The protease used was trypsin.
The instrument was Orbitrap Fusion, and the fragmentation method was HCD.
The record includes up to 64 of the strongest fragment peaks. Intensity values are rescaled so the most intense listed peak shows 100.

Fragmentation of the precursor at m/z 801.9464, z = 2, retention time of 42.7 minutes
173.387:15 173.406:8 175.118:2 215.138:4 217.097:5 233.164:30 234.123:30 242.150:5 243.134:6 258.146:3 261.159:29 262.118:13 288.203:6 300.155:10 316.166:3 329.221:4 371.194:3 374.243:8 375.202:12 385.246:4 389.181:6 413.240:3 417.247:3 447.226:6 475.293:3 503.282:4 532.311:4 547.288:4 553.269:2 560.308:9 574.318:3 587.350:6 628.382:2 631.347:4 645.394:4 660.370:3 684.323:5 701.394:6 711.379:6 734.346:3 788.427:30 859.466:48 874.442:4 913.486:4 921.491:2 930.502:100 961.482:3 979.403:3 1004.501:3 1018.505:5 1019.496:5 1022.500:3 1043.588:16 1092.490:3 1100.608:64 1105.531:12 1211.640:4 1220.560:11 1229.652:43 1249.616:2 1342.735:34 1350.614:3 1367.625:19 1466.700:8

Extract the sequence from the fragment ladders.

The precursor ion (m/z 801.9464, charge 2+) has a neutral mass of 1601.878 Da.

y ladder as read from the C-terminus, with water plus a proton (19.018) as the base:
y1 175.118: +156.100 = R
y2 288.203: +113.085 = L/I
y3 417.247: +129.044 = E
y5 587.350: +170.103 = a gap, perhaps A + V, or G + L/I
y6 701.394: +114.044 = N
y7 788.427: +87.033 = S
y8 859.466: +71.039 = A
y9 930.502: +71.036 = A
y10 1043.588: +113.086 = L/I
y11 1100.608: +57.020 = G
y12 1229.652: +129.044 = E
y13 1342.735: +113.083 = L/I
Remainder from the last y ion to MH+: 260.15 = a gap, perhaps F + L/I

Take a proton (1.007) as the start and read the b series from the N-terminus:
b2 261.159: +260.152 = a gap, perhaps F + L/I
b3 374.243: +113.084 = L/I
b4 503.282: +129.039 = E
b5 560.308: +57.026 = G

These singly charged ions give only part of the sequence: [260.152]LEGLAASN[170.103]ELR. Mass does not tell L from I, so L stands for either.

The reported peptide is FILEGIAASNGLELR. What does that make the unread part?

260.152 Da is FI, whose residues add up to 260.152.
170.103 Da is GL, whose residues add up to 170.106.
Its calculated mass is 1601.878 Da, and the precursor gives 1601.878.

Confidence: 99%
Annotated peaks:
175.118 → y1
288.203 → y2
417.247 → y3
587.350 → y5
701.394 → y6
788.427 → y7
859.466 → y8
930.502 → y9
1043.588 → y10
1100.608 → y11
1229.652 → y12
1342.735 → y13
261.159 → b2
374.243 → b3
503.282 → b4
560.308 → b5
1211.640 → y12-H2O
233.164 → a2
475.293 → a4
532.311 → a5
215.138 → LE-CO internal
242.150 → GIA internal
243.134 → LE internal
300.155 → LEG internal
371.194 → EGIA internal
413.240 → ILEG internal